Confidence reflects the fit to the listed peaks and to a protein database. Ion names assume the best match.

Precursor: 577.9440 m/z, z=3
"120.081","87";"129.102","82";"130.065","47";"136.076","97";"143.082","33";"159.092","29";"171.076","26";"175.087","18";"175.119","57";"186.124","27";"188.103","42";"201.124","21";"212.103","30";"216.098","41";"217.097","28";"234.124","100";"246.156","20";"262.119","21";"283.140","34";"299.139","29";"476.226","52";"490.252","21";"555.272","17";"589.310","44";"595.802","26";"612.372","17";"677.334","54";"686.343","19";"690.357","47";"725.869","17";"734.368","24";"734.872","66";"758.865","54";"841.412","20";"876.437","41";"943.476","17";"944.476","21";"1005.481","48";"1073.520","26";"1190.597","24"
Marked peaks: 136.08: immonium Y, 159.09: immonium W, 175.12: y_1, 186.12: int(GK), 188.10: a_2, 216.10: b_2, 476.23: y_3, 589.31: y_4, 595.80: y_9^2, 677.33: y_10^2, 690.36: y_5, 758.87: y_11^2, 876.44: y_6, 1005.48: y_7, 1190.60: y_9
Interpretation: NTYYGKEWTLWDR [high]
Modified residues: none
Cleavages seen: 9 of 12
Precursor neutral mass: 1730.810 Da

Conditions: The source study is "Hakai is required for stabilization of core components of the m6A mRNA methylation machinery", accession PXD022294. The specimen is from Drosophila melanogaster. Experimental condition: strain: S2R+; material: cells; genotype: control knockdown (lacZ dsRNA). Proteins were subjected to digestion with trypsin. Spectra were acquired by HCD fragmentation; the instrument was Q Exactive Plus.